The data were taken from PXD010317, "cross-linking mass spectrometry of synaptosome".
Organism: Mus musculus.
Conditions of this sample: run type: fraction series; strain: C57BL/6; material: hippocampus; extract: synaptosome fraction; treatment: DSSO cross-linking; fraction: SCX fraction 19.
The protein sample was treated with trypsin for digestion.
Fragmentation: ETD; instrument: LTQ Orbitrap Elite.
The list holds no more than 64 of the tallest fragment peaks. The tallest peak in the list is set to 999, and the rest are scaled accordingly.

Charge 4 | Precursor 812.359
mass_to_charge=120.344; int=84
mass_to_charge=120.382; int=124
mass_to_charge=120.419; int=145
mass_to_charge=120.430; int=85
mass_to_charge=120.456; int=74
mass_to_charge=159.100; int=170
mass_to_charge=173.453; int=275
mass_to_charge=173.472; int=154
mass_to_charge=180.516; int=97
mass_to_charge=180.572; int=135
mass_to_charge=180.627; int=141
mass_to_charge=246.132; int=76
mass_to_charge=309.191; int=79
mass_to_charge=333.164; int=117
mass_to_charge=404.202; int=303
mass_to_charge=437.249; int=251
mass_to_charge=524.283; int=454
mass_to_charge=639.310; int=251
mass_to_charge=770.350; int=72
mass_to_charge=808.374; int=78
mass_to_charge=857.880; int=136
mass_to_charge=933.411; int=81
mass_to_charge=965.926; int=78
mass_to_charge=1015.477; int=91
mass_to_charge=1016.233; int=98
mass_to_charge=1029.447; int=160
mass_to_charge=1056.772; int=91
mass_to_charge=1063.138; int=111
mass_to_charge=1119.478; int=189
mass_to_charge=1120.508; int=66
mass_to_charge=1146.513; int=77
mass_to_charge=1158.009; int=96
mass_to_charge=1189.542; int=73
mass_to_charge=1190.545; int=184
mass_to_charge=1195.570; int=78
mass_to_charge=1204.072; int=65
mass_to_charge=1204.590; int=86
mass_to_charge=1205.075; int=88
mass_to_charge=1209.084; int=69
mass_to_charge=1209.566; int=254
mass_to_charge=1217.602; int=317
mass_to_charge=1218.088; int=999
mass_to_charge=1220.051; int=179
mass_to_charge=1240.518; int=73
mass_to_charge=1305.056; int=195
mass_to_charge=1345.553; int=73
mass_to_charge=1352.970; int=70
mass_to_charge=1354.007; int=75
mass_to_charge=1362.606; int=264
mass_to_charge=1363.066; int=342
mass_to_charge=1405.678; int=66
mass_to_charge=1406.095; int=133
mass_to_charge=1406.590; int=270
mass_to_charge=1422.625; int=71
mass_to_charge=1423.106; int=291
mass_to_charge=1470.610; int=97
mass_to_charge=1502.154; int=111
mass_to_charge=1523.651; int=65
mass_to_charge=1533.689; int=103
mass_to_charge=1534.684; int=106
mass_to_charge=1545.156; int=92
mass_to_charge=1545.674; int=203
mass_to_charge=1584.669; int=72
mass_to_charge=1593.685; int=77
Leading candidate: KYQSDMYWAQSQDGLGDSAYGSHPGPASSR
P(correct): 90%
Molecular formula: C139H200N40O49S
Intensity explained: 37%
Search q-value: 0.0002
Protein: Prickle-like protein 1 (Prickle1, Q3U5C7)
Protein positions: 467-496
Order taken from the database: K1-Y2, Q10-Q12, D13-P26
Explained peaks:
z_1	159.100
z_2	246.132
c_2	309.191
z_3	333.164
z_4	404.202
c_3	437.249
c_4	524.283
c_5	639.310
c_6	770.350
z_18++	857.880
c_7	933.411
z_21++	1029.447
c_8	1119.478
z_23++	1158.009
c_9	1190.545
z_25++	1305.056
z_27++	1406.095
z_27++ isotope	1406.590
c_26++	1422.625
c_12	1533.689
c_12 isotope	1534.684
c_29++	1545.156